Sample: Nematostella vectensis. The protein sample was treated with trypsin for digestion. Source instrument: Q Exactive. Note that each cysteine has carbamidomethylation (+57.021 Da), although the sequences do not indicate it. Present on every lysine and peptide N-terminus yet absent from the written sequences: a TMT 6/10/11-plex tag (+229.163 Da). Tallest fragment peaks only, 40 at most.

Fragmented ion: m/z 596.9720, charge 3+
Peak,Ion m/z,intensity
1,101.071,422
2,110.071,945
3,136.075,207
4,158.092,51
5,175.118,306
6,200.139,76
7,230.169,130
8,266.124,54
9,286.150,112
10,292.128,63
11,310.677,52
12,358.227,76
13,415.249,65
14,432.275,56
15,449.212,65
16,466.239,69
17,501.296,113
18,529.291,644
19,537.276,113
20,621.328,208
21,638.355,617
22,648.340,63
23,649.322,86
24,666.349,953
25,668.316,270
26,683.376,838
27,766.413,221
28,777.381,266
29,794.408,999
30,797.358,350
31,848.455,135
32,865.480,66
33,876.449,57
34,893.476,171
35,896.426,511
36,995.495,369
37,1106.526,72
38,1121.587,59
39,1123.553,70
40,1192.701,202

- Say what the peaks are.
  101.071 = immonium Q; 110.071 = immonium H; 136.075 = immonium Y; 158.092 = y1-NH3; 175.118 = y1; 230.169 = whole tag; 266.124 = HQ internal; 286.150 = y2-NH3; 292.128 = YQ internal; 358.227 = b1; 415.249 = b2; 449.212 = y3-NH3; 466.239 = y3; 501.296 = a3; 529.291 = b3; 537.276 = y4; 638.355 = a4; 648.340 = b4-H2O; 649.322 = b4-NH3; 666.349 = b4; 668.316 = y5; 766.413 = a5; 777.381 = b5-NH3; 794.408 = b5; 797.358 = y6; 865.480 = a6; 876.449 = b6-NH3; 893.476 = b6; 896.426 = y7; 995.495 = y8; 1106.526 = y9-NH3; 1121.587 = b8; 1123.553 = y9

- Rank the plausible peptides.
  1. QGNHQVVEMAYQR, 0.99

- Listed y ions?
  y1, y3, y4, y5, y6, y7, y8 and y9.

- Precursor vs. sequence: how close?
  Computed m/z 596.9719, giving +0.1 ppm error.

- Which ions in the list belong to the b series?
  b1, b2, b3, b4, b5, b6 and b8.

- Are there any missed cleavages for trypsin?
  Missed cleavages: none.